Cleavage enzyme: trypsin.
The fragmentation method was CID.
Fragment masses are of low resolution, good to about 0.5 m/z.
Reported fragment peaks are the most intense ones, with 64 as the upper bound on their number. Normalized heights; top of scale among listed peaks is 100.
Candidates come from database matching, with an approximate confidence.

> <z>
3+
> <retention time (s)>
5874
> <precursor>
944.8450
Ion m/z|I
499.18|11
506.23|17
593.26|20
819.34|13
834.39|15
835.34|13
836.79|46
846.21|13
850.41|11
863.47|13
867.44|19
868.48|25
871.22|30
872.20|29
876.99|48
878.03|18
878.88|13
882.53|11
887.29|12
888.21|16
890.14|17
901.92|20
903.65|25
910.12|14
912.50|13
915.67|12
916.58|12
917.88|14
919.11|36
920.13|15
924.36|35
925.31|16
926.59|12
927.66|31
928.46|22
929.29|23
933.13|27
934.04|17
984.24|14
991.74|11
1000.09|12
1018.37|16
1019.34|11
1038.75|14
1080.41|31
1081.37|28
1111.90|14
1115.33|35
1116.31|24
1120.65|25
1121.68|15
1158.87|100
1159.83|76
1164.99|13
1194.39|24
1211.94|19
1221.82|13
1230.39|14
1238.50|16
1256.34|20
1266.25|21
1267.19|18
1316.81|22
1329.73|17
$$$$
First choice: SLTGSAPPLTEKEVENVFVQLSLAFR
Est. probability: 99%
Could also be: none
Elemental formula: C128H206N32O40; Monoisotopic mass: 2831.5069 Da; Mass error: +2.2 ppm; Matched intensity: 29%; Cleavages seen: 11 of 25; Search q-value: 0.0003; Precursor neutral mass: 2831.513 Da
Explained peaks:
1158.87  y20++
876.99  b17++
1080.41  y9+
1120.65  b21++
1194.39  y21++
1316.81  y24++
1266.25  y23++
593.26  y5+
1256.34  b24++
506.23  y4+
890.14  y15++
1329.73  b25++
834.39  y7+
1000.09  b19++
499.18  b6-H2O+